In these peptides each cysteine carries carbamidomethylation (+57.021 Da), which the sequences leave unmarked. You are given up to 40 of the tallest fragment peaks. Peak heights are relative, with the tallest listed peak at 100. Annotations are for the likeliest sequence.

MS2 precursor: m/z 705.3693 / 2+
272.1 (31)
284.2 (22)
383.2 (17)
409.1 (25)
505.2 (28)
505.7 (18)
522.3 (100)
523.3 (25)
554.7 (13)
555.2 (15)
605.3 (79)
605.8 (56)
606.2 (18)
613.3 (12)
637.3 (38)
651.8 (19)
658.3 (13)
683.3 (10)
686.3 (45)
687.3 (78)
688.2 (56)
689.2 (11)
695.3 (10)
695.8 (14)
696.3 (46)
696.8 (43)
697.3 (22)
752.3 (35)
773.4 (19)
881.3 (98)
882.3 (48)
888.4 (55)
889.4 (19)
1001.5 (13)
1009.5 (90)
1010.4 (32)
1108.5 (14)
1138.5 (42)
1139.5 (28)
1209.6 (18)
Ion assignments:
| m/z | ion |
|---|---|
| 272.1 | y2 |
| 284.2 | b3-18 |
| 383.2 | b4-18 |
| 409.1 | y3 |
| 505.7 | y8(2+) |
| 522.3 | y4 |
| 523.3 | y4 M+1 |
| 555.2 | y9(2+) |
| 605.3 | y10(2+) |
| 637.3 | y5 |
| 658.3 | b6 |
| 696.3 | precursor-18(2+) |
| 752.3 | y6 |
| 773.4 | b7 |
| 881.3 | y7 |
| 882.3 | y7 M+1 |
| 888.4 | b8 |
| 889.4 | b8 M+1 |
| 1001.5 | b9 |
| 1009.5 | y8 |
| 1010.4 | y8 M+1 |
| 1108.5 | y9 |
| 1138.5 | b10 |
| 1139.5 | b10 M+1 |
| 1209.6 | y10 |
Proposed peptides:
* TVTVKEDDIHPR - 0.99
Precursor mass error: -5.0 ppm; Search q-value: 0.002; Neutral mass: 1408.724 Da; Order not shown by the fragments: T1-V2, P11-R12

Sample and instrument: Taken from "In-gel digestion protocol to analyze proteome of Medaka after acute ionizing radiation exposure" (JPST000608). Conditions of this sample: organism: Oryzias latipes (Medaka); genotype: wild type. The digestion used trypsin. Fragment m/z values are accurate only to about 0.5.